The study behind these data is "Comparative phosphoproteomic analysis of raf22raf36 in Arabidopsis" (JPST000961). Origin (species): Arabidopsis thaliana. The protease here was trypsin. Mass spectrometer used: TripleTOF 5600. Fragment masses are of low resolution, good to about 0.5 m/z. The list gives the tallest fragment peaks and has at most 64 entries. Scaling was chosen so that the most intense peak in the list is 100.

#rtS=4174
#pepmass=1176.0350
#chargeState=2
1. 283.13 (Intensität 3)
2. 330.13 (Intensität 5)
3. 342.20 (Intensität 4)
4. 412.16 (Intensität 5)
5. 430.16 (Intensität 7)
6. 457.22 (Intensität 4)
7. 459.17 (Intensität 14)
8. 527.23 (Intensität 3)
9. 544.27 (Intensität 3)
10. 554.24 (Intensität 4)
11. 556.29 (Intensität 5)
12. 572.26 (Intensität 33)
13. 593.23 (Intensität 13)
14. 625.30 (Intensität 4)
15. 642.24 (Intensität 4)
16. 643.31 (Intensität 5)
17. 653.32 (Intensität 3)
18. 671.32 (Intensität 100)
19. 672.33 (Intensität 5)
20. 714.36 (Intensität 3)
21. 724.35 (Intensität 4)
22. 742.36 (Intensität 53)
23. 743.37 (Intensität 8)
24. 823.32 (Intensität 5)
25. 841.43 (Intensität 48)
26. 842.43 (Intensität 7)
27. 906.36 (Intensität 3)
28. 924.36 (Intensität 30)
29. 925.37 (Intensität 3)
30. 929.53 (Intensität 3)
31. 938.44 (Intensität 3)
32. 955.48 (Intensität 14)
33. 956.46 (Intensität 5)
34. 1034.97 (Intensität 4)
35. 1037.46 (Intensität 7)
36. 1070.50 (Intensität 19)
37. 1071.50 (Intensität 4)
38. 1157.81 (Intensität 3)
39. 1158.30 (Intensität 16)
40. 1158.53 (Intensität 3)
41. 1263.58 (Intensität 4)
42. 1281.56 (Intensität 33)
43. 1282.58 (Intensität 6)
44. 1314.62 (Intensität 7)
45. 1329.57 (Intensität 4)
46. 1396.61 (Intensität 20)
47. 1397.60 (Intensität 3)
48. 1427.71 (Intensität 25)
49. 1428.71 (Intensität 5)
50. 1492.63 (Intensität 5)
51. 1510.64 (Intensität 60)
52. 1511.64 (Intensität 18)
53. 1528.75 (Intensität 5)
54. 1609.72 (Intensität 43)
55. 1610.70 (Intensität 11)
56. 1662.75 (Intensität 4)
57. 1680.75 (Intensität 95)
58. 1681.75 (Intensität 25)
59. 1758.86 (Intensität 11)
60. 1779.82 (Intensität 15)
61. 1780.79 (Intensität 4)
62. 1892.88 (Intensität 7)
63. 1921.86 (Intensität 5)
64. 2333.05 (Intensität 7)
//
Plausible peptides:
1) VDNQDLGVDSDRELYYM[Oxidation]FR	fairly high, 90%
Mods: oxidation on M17
Elemental formula: C101H151N27O36S
Calculated monoisotopic mass: 2350.0536 Da
Explained intensity: 42%
Cleavages seen: 7 of 18
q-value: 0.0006
Stretches of unproven order: V1-Q4, L6-G7, S10-D11, E13-R19
Explained peaks: y7 1037.46 | y11 1510.64 | y12 1609.72 | y14 1779.82 | b4 457.22 | b5 572.26 | b7 742.36 | b8 841.43 | b9 956.46 | b11 1158.30 | b12 1314.62 | y11-18 1492.63 | b5-18 554.24 | b7-18 724.35 | b8-18 823.32 | b9-18 938.44 | a5 544.27 | a7 714.36 | a14 1528.75 | b7 M+1 743.37 | b8 M+1 842.43 | y11 M+1 1511.64 | y12 M+1 1610.70 | y14 M+1 1780.79